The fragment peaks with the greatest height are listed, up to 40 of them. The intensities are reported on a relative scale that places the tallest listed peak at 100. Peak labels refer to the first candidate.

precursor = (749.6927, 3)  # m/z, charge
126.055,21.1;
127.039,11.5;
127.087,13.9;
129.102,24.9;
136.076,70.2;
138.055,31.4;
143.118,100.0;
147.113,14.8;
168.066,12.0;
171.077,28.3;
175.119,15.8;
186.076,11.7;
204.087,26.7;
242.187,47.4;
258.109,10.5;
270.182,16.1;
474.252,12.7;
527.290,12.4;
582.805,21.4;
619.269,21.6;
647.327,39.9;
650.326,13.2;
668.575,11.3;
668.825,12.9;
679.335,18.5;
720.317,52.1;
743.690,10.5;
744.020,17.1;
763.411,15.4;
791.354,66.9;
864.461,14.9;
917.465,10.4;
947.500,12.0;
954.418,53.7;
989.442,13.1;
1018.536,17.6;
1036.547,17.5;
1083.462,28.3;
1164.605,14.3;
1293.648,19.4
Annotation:
143.118,a1
136.076,immonium Y
791.354,y7
954.418,y8
720.317,y6
242.187,a2
647.327,b11++
1083.462,y9
129.102,y1-H2O
619.269,y5
582.805,b10++
1293.648,b11
1018.536,b9-H2O
1036.547,b9
744.020,precursor-NH3+++
270.182,b2
763.411,b6
864.461,b7
147.113,y1
1164.605,b10
650.326,b5
989.442,y17++
474.252,b8-H2O++
947.500,b8-H2O
743.690,precursor-H2O+++
258.109,int QE
Putative IDs:
#1 [Carbamidomethyl]-IVNEHLTTAQEYATNDNEK	tentative

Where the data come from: The analysed material came from Bombyx mori. Experimental condition: extract: HILIC glycopeptide enrichment, trypsin in-solution digest. Enzyme used for proteolysis: trypsin. Instrument: Q Exactive HF (fragmentation by HCD).